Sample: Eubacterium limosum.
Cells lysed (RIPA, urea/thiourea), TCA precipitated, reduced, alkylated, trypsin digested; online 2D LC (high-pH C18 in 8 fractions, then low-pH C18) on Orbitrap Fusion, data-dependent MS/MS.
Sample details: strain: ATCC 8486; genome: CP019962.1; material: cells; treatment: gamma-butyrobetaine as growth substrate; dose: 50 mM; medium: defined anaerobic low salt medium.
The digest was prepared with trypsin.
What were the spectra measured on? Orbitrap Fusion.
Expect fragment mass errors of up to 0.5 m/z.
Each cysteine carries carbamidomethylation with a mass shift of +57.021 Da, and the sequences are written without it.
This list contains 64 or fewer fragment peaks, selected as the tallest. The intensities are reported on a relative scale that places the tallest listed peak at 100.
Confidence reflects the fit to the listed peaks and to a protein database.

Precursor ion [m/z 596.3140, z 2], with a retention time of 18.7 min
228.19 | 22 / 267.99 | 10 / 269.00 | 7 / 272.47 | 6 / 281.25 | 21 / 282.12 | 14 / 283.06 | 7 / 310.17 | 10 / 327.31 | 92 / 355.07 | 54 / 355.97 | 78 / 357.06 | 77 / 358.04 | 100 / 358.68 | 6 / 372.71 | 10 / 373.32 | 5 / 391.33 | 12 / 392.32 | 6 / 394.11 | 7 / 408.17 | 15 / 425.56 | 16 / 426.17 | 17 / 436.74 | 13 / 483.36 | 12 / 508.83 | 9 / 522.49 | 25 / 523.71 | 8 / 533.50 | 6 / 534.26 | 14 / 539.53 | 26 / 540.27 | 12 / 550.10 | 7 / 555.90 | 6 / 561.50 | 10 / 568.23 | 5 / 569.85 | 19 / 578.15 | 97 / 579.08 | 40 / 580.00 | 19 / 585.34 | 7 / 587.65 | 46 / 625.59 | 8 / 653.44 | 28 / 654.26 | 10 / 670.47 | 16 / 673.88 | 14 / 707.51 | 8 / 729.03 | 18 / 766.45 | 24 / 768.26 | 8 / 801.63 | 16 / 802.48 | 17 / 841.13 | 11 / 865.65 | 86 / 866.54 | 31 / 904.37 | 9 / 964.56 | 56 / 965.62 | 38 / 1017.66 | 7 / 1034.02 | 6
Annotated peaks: 391.33 y3 +ESR | 766.45 y6 +LMM | 865.65 y7 +V | 964.56 y8 +V | 228.19 b2 +NL | 327.31 b3 +V | 426.17 b4 +V | 670.47 b6 +LM | 801.63 b7 +M | 1017.66 b9 +ES | 373.32 y3-H2O | 310.17 b3-NH3 | 408.17 b4-H2O | 522.49 y4 or b5-NH3 | 539.53 b5 or y9++ | 653.44 y5 or b6-NH3 | 587.65 parent-H2O++ | 866.54 y7 iso1 | 965.62 y8 iso1
Possible sequences: {"NLVVLMMESR": 0.99}
Mods: none; Elemental formula: C50H90N14O15S2; Error: -1.4 ppm; Matched intensity: 41%; Backbone bonds with an ion: 6 of 9; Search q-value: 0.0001